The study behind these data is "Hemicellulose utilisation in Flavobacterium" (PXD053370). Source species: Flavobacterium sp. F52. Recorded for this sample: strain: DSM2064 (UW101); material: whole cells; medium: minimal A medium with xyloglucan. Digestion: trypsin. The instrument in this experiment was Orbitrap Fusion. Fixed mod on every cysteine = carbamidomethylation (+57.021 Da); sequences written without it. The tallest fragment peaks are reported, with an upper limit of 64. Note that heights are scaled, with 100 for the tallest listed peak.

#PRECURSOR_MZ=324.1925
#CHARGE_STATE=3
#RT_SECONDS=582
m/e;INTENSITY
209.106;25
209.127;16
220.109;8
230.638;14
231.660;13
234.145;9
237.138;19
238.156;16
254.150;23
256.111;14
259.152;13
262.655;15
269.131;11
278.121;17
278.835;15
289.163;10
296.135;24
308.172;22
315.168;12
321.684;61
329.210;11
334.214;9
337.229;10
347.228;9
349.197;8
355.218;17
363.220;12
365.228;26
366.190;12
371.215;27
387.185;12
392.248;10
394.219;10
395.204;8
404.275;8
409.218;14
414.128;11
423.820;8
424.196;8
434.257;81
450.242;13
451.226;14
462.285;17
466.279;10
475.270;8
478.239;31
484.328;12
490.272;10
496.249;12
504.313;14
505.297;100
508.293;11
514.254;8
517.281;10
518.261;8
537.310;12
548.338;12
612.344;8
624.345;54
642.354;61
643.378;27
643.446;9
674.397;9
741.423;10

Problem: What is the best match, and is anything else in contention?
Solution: TKVHASISK (0.99)

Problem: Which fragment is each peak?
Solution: 505.297 (y5+); 434.257 (y4+); 321.684 (y6++); 642.354 (y6+); 624.345 (b6+); 371.215 (y7++); 365.228 (int(KVH)); 296.135 (int(HAS)); 308.172 (int(VHA)); 409.218 (int(HASI)); 537.310 (b5+); 466.279 (b4+); 741.423 (y7+); 347.228 (y3+); 234.145 (y2+); 395.204 (int(VHAS))

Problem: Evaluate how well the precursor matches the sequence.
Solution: Compared with the calculated m/z (324.1942), the error amounts to -5.2 ppm.

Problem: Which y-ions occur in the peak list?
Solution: y2, y3, y4, y5, y6 and y7.